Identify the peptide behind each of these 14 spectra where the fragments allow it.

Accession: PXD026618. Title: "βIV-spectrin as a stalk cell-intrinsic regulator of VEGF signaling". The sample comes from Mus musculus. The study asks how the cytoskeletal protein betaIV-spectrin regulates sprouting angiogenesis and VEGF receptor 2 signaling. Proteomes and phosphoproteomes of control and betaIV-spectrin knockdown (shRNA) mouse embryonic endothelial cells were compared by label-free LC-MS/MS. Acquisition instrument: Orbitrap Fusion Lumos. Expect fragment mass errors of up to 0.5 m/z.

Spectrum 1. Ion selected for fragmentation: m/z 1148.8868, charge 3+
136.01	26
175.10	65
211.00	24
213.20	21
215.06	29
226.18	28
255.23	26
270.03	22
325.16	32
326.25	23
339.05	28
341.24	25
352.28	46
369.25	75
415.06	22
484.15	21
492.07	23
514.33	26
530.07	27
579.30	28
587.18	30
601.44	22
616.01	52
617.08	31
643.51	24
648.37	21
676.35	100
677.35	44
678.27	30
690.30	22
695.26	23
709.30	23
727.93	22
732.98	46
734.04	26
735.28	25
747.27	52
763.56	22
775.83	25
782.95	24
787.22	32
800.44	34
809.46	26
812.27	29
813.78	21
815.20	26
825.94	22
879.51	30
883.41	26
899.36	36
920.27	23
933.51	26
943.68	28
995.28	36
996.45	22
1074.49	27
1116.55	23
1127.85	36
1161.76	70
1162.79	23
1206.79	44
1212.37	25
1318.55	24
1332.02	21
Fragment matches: -
Proposed peptide: none found

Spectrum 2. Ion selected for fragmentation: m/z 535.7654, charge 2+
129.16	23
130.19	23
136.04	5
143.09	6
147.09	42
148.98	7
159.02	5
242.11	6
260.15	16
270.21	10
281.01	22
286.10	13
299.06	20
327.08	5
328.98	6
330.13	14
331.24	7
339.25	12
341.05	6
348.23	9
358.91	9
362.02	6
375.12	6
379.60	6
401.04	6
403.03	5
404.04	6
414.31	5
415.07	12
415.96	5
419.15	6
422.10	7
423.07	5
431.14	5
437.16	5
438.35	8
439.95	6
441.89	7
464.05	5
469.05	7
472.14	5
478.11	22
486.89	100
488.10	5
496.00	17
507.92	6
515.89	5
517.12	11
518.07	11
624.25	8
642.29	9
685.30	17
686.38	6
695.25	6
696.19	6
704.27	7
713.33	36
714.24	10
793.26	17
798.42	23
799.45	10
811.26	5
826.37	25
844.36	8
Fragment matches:
147.09  y1
260.15  y2
270.21  b2
437.16  b3
811.26  b7
339.25  b3-H3PO4
419.15  b3-H2O
642.29  b6-H3PO4
713.33  b7-H3PO4
793.26  b7-H2O
826.37  b8-H3PO4
129.16  a1 or y1-H2O
486.89  prec-H3PO4^2+
714.24  b7-H3PO4 13C
Proposed peptide: RLS[Phospho]ESSALK
Assignment confidence: more likely than not
Could also be: RLSES[Phospho]SALK (less likely); RLSESS[Phospho]ALK (less likely)
Localization is not certain.

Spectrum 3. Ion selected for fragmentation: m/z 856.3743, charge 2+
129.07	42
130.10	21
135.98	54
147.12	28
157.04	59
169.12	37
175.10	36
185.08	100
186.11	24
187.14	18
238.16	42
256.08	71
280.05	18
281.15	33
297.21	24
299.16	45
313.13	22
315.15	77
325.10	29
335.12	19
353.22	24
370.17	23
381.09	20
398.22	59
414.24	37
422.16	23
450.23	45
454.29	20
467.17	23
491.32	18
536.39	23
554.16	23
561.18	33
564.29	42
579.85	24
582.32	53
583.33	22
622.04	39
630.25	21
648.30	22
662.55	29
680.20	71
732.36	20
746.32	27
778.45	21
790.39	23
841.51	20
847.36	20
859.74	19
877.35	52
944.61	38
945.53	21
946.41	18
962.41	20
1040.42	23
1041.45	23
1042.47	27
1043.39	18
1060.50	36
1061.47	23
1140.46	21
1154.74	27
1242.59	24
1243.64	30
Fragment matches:
147.12  y1
315.15  y3
680.20  y6
579.85  y10^2+
185.08  b2
256.08  b3
353.22  b4
554.16  b6
129.07  y1-H2O
297.21  y3-H2O
398.22  y4-H3PO4
582.32  y6-H3PO4
1060.50  y10-H3PO4
1140.46  y10-H2O
238.16  b3-H2O
335.12  b4-H2O
422.16  b5-H2O
536.39  b6-H2O
157.04  a2
325.10  a4
Proposed peptide: SPAPSNPTLS[Phospho]PST[Phospho]PAK
Assignment confidence: highly likely
Could also be: SPAPSNPTLS[Phospho]PS[Phospho]TPAK (less likely)
Localization is not certain.

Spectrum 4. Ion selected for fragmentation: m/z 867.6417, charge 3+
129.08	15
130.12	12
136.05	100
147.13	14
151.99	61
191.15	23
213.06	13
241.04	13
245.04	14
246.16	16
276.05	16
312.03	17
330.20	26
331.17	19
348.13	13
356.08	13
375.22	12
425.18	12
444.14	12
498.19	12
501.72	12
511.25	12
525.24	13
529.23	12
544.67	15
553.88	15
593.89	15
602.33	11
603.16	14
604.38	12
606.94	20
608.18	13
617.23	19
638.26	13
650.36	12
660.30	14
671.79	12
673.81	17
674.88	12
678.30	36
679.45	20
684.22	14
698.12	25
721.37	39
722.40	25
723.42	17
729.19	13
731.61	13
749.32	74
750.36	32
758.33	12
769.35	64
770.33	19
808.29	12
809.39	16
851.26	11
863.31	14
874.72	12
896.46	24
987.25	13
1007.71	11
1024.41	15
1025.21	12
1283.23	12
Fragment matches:
147.13  y1
331.17  y3
498.19  y4
698.12  y6
444.14  b4
678.30  b6
749.32  b7
375.22  b7^2+
896.46  b8
1024.41  b9
529.23  y5-H3PO4
660.30  b6-H2O
721.37  a7
129.08  a1 or y1-H2O
136.05  imm. Y
679.45  b6 13C
750.36  b7 13C
1025.21  b9 13C
Proposed peptide: RTEGYAAFQEDS[Phospho]S[Phospho]GDEAES[Phospho]PSK
Assignment confidence: almost certain

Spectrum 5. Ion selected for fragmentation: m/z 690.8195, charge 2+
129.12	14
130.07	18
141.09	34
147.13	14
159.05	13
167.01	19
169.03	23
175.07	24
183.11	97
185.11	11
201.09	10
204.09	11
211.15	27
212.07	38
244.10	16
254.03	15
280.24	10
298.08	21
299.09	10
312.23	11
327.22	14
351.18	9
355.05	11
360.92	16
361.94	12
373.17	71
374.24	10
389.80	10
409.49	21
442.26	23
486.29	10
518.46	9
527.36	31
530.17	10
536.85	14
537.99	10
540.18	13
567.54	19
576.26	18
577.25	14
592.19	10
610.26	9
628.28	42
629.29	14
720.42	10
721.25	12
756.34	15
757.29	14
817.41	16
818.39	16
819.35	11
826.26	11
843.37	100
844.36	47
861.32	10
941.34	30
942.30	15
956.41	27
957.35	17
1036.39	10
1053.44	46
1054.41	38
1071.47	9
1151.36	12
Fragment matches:
175.07  y1
373.17  y3
540.18  y4
941.34  y7
1054.41  y8
1151.36  y9
576.26  y9^2+
327.22  b4
442.26  y4-H3PO4
628.28  y5-H3PO4
756.34  y6-H3PO4
843.37  y7-H3PO4
956.41  y8-H3PO4
1036.39  y8-H2O
1053.44  y9-H3PO4
141.09  b2-H2O
212.07  b3-H2O
527.36  b6 or y9-H3PO4^2+
374.24  y3 13C
629.29  y5-H3PO4 13C
844.36  y7-H3PO4 13C
942.30  y7 13C
957.35  y8-H3PO4 13C
Proposed peptide: ASAPISQWS[Phospho]PTR
Assignment confidence: almost certain

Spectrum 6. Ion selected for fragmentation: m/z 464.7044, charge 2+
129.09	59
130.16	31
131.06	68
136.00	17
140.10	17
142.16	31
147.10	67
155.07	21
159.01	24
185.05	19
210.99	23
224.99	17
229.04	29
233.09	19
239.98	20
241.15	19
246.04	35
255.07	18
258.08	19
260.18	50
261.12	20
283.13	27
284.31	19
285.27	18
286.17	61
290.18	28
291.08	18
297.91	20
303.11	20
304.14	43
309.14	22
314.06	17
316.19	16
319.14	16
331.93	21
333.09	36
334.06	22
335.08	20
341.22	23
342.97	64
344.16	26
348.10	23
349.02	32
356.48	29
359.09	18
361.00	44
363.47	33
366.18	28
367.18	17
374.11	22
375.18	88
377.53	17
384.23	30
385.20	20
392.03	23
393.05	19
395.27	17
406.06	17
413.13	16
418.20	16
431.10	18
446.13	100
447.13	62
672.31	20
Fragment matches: -
Proposed peptide: no confident match

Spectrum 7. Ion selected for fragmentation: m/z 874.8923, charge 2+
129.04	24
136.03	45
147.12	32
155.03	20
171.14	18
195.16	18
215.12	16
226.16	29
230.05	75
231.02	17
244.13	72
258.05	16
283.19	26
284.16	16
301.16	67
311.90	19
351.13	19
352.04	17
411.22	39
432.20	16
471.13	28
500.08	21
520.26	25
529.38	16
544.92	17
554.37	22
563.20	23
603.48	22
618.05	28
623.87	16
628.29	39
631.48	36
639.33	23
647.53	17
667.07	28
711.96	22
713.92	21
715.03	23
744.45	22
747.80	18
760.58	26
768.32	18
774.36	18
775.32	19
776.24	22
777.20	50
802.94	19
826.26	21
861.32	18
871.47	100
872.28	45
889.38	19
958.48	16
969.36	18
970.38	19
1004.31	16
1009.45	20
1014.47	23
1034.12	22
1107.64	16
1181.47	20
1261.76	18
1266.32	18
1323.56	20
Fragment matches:
147.12  y1
244.13  y2
775.32  y6
969.36  y8
760.58  y14^2+
230.05  b2
301.16  b3
129.04  y1-H2O
226.16  y2-H2O
774.36  y7-H3PO4
871.47  y8-H3PO4
958.48  y9-H3PO4
563.20  y10-H3PO4^2+
283.19  b3-H2O
411.22  b5-H2O
872.28  y8-H3PO4 13C
Proposed peptide: TQAAGPS[Phospho]SPPRPPT[Phospho]PK
Assignment confidence: about even
Could also be: TQAAGPSS[Phospho]PPRPPT[Phospho]PK (about even); TQAAGPS[Phospho]S[Phospho]PPRPPTPK (less likely)
Localization is not certain.

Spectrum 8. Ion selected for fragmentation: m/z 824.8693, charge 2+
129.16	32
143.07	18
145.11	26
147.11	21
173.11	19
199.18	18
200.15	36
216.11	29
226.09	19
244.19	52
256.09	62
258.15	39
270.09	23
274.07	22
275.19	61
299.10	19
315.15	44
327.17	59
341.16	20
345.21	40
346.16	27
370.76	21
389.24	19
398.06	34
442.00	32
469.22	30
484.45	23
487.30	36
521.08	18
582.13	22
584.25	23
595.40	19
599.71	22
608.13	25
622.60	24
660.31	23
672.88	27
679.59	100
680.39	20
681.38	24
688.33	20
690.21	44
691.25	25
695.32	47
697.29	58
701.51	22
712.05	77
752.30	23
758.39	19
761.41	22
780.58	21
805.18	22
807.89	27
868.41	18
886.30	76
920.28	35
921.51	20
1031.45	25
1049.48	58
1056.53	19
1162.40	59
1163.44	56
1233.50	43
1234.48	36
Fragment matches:
147.11  y1
244.19  y2
315.15  y3
1049.48  y9
216.11  b2
701.51  b6
868.41  b7
129.16  y1-H2O
226.09  y2-H2O
1031.45  y9-H2O
712.05  y13-H3PO4^2+
199.18  b2-NH3
Proposed peptide: QSLRDTS[Phospho]TALT[Phospho]APK
Assignment confidence: about even
Could also be: QSLRDTST[Phospho]ALT[Phospho]APK (less likely); QSLRDT[Phospho]STALT[Phospho]APK (less likely); QS[Phospho]LRDTSTALT[Phospho]APK (less likely)
Localization is not certain.

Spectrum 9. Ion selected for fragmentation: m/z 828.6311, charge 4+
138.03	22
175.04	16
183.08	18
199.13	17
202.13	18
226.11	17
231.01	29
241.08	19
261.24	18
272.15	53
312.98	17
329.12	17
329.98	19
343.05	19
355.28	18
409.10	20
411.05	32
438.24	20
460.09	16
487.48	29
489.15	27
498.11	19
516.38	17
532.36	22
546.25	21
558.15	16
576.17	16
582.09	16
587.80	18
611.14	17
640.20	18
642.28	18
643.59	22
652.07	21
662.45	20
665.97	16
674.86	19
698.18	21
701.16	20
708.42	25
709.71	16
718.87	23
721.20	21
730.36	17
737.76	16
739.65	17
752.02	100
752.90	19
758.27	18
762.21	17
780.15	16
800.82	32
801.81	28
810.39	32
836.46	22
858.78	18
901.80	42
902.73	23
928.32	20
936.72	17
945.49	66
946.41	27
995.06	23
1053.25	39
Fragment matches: -
Proposed peptide: unknown

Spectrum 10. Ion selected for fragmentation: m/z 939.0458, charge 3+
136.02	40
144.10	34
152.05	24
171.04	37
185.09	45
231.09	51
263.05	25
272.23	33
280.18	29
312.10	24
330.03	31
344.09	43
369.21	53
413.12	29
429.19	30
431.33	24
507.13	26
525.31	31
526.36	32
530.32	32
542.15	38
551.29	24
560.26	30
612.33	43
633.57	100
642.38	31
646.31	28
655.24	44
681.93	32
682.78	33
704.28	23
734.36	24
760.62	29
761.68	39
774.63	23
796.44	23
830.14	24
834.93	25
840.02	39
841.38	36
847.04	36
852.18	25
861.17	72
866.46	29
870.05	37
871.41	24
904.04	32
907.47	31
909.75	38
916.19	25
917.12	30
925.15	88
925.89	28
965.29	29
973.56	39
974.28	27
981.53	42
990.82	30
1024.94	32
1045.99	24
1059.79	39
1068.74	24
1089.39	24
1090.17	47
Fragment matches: -
Proposed peptide: no confident match

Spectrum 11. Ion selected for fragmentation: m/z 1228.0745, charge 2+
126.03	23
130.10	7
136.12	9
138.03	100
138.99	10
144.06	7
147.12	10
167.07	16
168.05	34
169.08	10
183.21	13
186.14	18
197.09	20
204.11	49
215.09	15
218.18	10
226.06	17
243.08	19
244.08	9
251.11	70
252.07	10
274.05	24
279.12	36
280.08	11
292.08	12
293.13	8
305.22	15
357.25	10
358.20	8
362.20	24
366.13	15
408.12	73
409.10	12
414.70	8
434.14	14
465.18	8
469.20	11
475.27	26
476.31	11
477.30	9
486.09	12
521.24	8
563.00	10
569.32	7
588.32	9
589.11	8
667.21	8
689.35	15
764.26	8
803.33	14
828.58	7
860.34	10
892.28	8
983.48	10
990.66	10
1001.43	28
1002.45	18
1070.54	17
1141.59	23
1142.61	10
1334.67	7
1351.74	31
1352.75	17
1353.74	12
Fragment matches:
147.12  y1
218.18  y2
305.22  y3
362.20  y4
475.27  y5
588.32  y6
689.35  y7
803.33  y8
1001.43  y10
279.12  b2
408.12  b3
521.24  b4
764.26  b6
892.28  b7
130.10  y1-NH3
983.48  y10-H2O
1070.54  y11-H3PO4
1141.59  y12-H3PO4
1334.67  y13-H2O
1351.74  y14-H3PO4
251.11  a2
136.12  imm. Y
409.10  b3 13C
476.31  y5 13C
1002.45  y10 13C
1142.61  y12-H3PO4 13C
Proposed peptide: DYEIENQNPLAS[Phospho]PTNTLLGSAK
Assignment confidence: almost certain

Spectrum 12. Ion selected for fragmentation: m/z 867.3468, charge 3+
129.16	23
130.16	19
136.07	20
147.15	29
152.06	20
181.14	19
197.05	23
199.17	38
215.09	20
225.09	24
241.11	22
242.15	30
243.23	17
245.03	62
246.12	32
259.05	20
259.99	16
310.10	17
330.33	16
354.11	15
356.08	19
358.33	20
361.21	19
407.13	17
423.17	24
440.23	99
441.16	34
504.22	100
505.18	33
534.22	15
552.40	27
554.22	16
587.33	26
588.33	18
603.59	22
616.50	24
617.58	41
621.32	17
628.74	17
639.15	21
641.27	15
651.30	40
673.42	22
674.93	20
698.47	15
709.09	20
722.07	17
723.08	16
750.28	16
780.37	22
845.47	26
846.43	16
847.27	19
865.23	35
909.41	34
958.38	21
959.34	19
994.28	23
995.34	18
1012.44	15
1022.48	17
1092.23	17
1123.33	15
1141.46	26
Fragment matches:
147.15  y1
407.13  y3
504.22  y4
651.30  y5
780.37  y6
909.41  y7
1022.48  y8
129.16  y1-H2O
242.15  y2-H2O
225.09  b2-H2O
215.09  a2
505.18  y4 13C
Proposed peptide: ELS[Phospho]EES[Phospho]EDEELQLEEFPM[Oxidation]LK
Assignment confidence: almost certain

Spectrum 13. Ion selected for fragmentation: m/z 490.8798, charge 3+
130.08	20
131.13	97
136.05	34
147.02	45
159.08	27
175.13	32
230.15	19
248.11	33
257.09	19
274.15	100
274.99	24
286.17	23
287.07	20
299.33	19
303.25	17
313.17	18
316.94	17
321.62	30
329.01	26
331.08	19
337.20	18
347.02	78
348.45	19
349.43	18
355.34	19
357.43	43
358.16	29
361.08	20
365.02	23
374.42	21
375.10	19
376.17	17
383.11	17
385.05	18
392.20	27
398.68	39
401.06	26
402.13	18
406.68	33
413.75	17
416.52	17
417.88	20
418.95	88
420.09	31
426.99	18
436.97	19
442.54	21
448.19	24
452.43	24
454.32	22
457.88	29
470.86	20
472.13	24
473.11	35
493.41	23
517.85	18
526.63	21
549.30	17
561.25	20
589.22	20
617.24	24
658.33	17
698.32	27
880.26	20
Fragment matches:
147.02  y1
248.11  y2
398.68  y6^2+
448.19  y7^2+
159.08  b2
406.68  b8^2+
130.08  y1-NH3
230.15  y2-H2O
561.25  y5-H3PO4
698.32  y6-H3PO4
493.41  y9-H3PO4^2+
131.13  a2
Proposed peptide: SANDSTVHS[Phospho]PFTK
Assignment confidence: highly likely

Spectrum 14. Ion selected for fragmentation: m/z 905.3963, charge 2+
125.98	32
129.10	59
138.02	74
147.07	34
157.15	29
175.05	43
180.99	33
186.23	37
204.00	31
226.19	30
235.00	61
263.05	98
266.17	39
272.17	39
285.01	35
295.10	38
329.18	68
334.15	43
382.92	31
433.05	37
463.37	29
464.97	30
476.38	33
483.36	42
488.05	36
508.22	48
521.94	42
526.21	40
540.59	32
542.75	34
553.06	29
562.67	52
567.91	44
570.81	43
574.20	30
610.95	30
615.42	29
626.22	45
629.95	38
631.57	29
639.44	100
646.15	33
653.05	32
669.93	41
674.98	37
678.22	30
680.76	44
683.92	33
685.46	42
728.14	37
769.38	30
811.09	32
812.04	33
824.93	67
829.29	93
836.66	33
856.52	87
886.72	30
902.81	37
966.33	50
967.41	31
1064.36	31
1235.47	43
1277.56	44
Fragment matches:
175.05  y1
329.18  y3
1064.36  y9
263.05  b2
334.15  b3
157.15  y1-H2O
526.21  y5-H3PO4
829.29  y8-H3PO4
966.33  y9-H3PO4
1277.56  y12-H3PO4
615.42  b6-H2O
769.38  b15-H3PO4^2+
235.00  a2
856.52  prec-H3PO4^2+
967.41  y9-H3PO4 13C
Proposed peptide: DFATPTLHTSDQS[Phospho]PGR
Assignment confidence: highly likely